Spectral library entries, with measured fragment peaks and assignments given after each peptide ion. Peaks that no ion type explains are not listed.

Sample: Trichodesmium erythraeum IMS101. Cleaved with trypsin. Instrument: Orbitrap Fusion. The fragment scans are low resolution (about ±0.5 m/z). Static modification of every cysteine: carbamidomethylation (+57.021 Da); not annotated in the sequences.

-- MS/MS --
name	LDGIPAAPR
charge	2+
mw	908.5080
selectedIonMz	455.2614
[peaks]
175.30   2.5 <y1>
201.32   5.8 <a2>
229.25   18.6 <b2>
255.28   12.1 <y2-17>
258.28   2.7 <a3>
268.27   3.1 <b3-18>
272.36   4.5 <y2>
286.25   32.0 <b3>
326.27   4.7 <y3-17>
343.30   4.4 <y3>
371.26   6.7 <a4>
414.32   8.2 <y4>
415.29   2.0 <y4 isotope>
494.33   4.7 <y5-17>
495.31   1.6 <y5-17 isotope>
511.37   100.0 <y5>
512.25   38.5 <y5 isotope>
681.42   13.2 <y7>
682.39   7.1 <y7 isotope>
796.41   7.0 <y8>
797.41   4.4 <y8 isotope>
Reliability: 0.99

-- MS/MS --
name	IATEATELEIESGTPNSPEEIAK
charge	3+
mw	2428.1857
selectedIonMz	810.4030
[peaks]
147.09   15.7 <y1>
185.16   24.0 <b2>
200.17   14.0 <y2-18>
218.16   20.7 <y2>
443.21   20.3 <y4-17>
468.16   13.4 <b5-18>
492.74   36.7 <y9(2+)>
673.32   16.2 <b13(2+)>
686.36   52.6 <y6>
687.38   19.2 <y6 isotope>
698.32   22.1 <b7-18>
716.30   16.6 <b7>
773.35   54.2 <y7>
774.38   17.7 <y7 isotope>
829.35   18.0 <b8 or b16(2+)>
887.40   31.4 <y8>
940.45   22.1 <b9-18>
958.46   25.1 <b9>
984.44   100.0 <y9>
1085.48   15.0 <y10>
1124.56   13.3 <y11-18>
1125.55   14.0 <y11-17>
1211.54   16.2 <y12-18>
1229.60   16.4 <y12>
1230.55   13.0 <y12 isotope>
1340.62   21.0 <y13-18>
1341.65   13.6 <y13-18 isotope>
Reliability: 0.99